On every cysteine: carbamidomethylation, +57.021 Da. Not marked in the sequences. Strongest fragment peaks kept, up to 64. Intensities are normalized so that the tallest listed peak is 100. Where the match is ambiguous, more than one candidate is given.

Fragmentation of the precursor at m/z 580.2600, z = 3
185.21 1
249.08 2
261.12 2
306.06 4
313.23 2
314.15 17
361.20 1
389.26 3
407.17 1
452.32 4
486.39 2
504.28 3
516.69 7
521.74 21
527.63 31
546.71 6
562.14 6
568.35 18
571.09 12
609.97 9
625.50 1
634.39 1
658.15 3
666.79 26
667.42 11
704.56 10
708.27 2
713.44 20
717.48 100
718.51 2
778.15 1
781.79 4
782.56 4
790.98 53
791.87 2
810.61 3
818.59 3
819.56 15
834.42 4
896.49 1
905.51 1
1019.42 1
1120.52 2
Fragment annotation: 261.12 is b(5)++, 306.06 is b(3), 314.15 is y(2), 389.26 is b(4)-H2O, 452.32 is y(7)++, 504.28 is b(5)-NH3, 516.69 is y(8)++, 521.74 is y(13)-H2O+++, 527.63 is y(13)+++, 546.71 is y(14)+++, 609.97 is y(10)++, 666.79 is y(11)++, 704.56 is b(13)-H2O++, 708.27 is y(12)-H2O++, 713.44 is b(13)++, 717.48 is y(12)++, 781.79 is y(13)-H2O++, 790.98 is y(13)++, 819.56 is y(14)++
Leading candidate: TGFTNADELSHHDER[Label:13C(6)15N(4)]
Assignment confidence: high
Competing matches: nothing close
Monoisotopic mass: 1737.7582 Da
Precursor error: -0.0 ppm
Matched intensity: 80%
Backbone bonds with an ion: 8 of 14
Source protein: Amidohydrolase family protein (NWMN_2479, A0A0H3KJ04)
Protein positions: 43-57
Organism: Staphylococcus aureus
Neutral mass: 1737.758 Da

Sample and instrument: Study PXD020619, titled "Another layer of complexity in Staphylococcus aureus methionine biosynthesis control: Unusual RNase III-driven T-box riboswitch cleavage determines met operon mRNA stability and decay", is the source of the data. Sampled organism(s): Staphylococcus aureus subsp. aureus str. Newman. Experimental condition: strain: Newman; material: cells; medium: chemically defined medium without methionine; treatment: methionine addition after methionine deprivation; dose: 10 mM methionine. Digestion: trypsin. Low-resolution MS/MS; allow 0.5 m/z on fragment masses.